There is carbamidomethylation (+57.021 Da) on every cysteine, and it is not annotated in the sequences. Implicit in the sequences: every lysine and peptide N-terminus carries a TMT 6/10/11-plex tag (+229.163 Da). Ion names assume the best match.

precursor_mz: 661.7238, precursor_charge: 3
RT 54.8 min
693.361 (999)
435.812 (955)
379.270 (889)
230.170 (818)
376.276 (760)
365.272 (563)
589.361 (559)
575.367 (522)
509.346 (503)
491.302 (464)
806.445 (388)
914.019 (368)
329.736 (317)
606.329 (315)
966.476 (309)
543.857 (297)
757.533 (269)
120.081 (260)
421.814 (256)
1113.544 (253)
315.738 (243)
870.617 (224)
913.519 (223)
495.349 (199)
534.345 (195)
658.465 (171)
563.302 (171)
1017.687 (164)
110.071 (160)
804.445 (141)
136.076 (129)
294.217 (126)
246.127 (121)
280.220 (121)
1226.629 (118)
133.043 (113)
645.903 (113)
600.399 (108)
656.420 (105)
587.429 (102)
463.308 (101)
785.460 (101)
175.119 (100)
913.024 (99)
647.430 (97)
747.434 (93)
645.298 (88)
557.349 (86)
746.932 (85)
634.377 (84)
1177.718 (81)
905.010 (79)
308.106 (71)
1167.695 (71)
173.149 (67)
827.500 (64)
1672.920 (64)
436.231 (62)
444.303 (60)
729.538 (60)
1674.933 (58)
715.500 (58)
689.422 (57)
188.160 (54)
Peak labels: 120.08 -> Imm-F | 133.04 -> Imm-C(cam) | 230.17 -> intact tag | 294.22 -> b1++ | 308.11 -> internal FC | 329.74 -> b2++ | 376.28 -> y1 | 379.27 -> b3++ | 435.81 -> b4++ | 491.30 -> y2 | 509.35 -> b5++ | 587.43 -> b1 | 589.36 -> b6++ | 606.33 -> y3 | 645.90 -> b7++ | 658.47 -> b2 | 689.42 -> b8++ | 693.36 -> y4 | 729.54 -> a3 | 746.93 -> b9++ | 747.43 -> b9++ 13C | 757.53 -> b3 | 804.45 -> b10++ | 806.45 -> y5 | 870.62 -> b4 | 966.48 -> y6 | 1017.69 -> b5 | 1113.54 -> y7 | 1177.72 -> b6 | 1226.63 -> y8
Shortlist:
1) KAVLFCLSDDK - very strong, 99%
Calculated mass: 1982.1479 Da
Error: +0.8 ppm
Bonds covered: 10 of 10
From protein: Cofilin-2 (Cfl2, P45591)
Protein positions: 34-44
Precursor neutral mass: 1982.150 Da
Order not shown by the fragments: none

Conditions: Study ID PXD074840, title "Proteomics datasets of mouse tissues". The sample derives from Mus musculus. Tissue-resolved proteome and N-glycoproteome atlas of adult male and female C57BL/6N mice across many tissues. Each tissue was analysed as a TMT 11-plex set of five males and five females plus a pooled reference. Cleaved with trypsin. For these measurements the instrument was Orbitrap Exploris 240 and fragmentation was done by HCD.